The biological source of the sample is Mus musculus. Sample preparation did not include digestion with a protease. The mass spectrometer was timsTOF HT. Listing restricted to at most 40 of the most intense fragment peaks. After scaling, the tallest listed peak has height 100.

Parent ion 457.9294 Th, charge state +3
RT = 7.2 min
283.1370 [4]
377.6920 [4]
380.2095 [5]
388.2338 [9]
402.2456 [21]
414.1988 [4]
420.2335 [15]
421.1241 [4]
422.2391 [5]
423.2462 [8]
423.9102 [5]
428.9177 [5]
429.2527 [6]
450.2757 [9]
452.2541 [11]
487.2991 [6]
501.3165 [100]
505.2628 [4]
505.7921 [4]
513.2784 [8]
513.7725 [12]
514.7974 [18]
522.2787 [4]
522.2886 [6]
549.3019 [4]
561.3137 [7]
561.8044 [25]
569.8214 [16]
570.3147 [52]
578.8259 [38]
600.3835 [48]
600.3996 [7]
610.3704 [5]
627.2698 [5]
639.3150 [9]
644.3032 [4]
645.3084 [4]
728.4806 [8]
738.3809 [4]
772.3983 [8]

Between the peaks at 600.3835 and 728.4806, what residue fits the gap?
That is a gap of 128.0971, so it matches lysine (K) (residue mass 128.0950).

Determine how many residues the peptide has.
Number of residues: 12.

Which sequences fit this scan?
SKQEGNKVVNRL [99%]

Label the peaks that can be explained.
m/z 402.2456: y3 +NRL
m/z 501.3165: y4 +V
m/z 600.3835: y5 +V
m/z 728.4806: y6 +K
m/z 450.2757: y8++ +GN
m/z 514.7974: y9++ +E
m/z 578.8259: y10++ +Q
m/z 428.9177: y11+++ +K
m/z 644.3032: b6
m/z 772.3983: b7 +K
m/z 505.7921: y9-H2O++
m/z 569.8214: y10-H2O++
m/z 570.3147: y10-NH3++
m/z 627.2698: b6-NH3
m/z 377.6920: b7-H2O++
m/z 452.2541: p-NH3+++
m/z 429.2527: y11+++ M+1